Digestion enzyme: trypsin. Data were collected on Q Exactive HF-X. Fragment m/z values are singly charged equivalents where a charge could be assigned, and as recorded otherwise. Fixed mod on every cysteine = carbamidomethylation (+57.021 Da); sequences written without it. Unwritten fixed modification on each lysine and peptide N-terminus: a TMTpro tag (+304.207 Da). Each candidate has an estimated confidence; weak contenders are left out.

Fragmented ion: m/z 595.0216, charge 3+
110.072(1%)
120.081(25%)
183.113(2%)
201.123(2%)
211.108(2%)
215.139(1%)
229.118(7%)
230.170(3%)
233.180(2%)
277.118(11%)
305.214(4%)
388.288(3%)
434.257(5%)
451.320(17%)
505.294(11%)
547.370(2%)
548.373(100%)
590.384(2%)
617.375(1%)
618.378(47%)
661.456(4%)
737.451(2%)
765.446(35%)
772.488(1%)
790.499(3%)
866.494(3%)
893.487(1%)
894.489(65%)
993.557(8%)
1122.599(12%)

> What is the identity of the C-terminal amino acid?
K = lysine.

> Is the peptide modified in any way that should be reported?
No modification to report.

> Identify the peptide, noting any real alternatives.
EALFEVELPK, 0.99

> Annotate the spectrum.
451.320: y1
548.373: y2
661.456: y3
790.499: y4
434.257: b1
505.294: b2
618.378: b3
765.446: b4
894.489: b5
993.557: b6
1122.599: b7
772.488: y4-H2O
590.384: a3
737.451: a4
866.494: a5
201.123: int EV-CO
211.108: int EV-H2O
229.118: int EV
277.118: int FE
120.081: imm F
305.214: cleaved tag

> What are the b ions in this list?
b1, b2, b3, b4, b5, b6 and b7.

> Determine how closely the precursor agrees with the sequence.
Computed m/z 595.0214, giving +0.3 ppm error.

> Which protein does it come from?
Inter-alpha-trypsin inhibitor heavy chain H4 isoform X1 (LOC103060470, A0A9F5J9C9), residues 61 to 70.

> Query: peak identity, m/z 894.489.
Peak m/z 894.489 -> b5: the first 5 residues (EALFE), charge 1+.